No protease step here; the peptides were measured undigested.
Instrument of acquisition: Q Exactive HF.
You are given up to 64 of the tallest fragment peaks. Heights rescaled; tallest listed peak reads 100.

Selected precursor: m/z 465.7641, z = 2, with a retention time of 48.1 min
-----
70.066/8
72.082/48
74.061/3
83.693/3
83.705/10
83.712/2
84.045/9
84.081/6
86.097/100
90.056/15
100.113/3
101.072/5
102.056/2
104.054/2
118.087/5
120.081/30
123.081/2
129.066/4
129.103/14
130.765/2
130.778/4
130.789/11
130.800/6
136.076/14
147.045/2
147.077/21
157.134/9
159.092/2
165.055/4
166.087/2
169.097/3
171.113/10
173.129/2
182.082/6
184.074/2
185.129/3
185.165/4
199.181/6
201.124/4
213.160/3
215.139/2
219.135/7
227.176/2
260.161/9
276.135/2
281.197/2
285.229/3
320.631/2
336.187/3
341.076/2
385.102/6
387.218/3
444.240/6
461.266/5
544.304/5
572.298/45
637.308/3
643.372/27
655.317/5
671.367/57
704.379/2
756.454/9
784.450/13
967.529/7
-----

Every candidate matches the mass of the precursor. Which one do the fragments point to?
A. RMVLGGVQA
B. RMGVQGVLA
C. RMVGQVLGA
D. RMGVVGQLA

Result: C, RMVGQVLGA. Tally of matched b and y ions: 4 for A, 4 for B, 9 for C and 3 for D.

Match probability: 0.99
Assigned peaks:
y1: 90.056
y2: 147.077
y3: 260.161
b3: 387.218
b4: 444.240
b5: 572.298
b6: 671.367
b6 2+: 336.187
b7: 784.450
y2-H2O: 129.066
a5: 544.304
a6: 643.372
a7: 756.454
int LG: 171.113
int VL-CO: 185.165
int VL: 213.160
immonium V: 72.082
immonium Q-NH3: 84.045
immonium L/I: 86.097
immonium Q: 101.072
immonium M: 104.054